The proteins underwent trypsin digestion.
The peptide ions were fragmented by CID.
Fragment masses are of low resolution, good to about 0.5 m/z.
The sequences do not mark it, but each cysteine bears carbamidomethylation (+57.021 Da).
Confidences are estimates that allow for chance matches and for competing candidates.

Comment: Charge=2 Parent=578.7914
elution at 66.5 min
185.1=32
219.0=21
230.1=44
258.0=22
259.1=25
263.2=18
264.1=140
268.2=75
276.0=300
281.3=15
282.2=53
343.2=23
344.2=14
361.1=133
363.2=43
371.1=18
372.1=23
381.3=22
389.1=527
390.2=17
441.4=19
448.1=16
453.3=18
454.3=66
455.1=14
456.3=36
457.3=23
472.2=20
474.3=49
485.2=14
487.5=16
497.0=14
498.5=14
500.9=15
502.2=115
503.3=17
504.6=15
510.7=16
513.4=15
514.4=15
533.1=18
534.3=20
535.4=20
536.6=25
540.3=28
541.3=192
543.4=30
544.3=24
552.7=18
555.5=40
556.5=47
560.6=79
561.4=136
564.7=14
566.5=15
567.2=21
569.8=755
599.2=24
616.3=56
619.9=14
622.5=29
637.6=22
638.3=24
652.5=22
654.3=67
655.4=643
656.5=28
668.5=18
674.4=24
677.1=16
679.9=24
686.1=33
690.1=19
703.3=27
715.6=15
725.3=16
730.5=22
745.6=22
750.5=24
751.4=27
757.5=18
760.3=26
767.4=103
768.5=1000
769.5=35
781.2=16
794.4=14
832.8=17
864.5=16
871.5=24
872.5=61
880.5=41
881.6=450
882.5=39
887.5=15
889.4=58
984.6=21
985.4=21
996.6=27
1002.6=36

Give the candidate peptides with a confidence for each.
{"CDILNSGELK[Label:13C(6)15N(2)]": "99%"}

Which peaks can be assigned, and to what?
268.2: y2+, 454.3: y4+, 541.3: y5+, 655.4: y6+, 768.5: y7+, 881.6: y8+, 996.6: y9+, 276.0: b2+, 389.1: b3+, 502.2: b4+, 616.3: b5+, 703.3: b6+, 760.3: b7+, 889.4: b8+, 1002.6: b9+, 638.3: y6-NH3+, 750.5: y7-H2O+, 751.4: y7-NH3+, 258.0: b2-H2O+, 599.2: b5-NH3+, 872.5: b8-NH3+, 361.1: a3+, 474.3: a4+, 569.8: p-H2O++, 390.2: b3+ isotope, 503.3: b4+ isotope, 656.5: y6+ isotope, 769.5: y7+ isotope, 882.5: y8+ isotope

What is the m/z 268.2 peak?
mz=268.2; ion=y2+; description=the last 2 residues (LK), charge 1+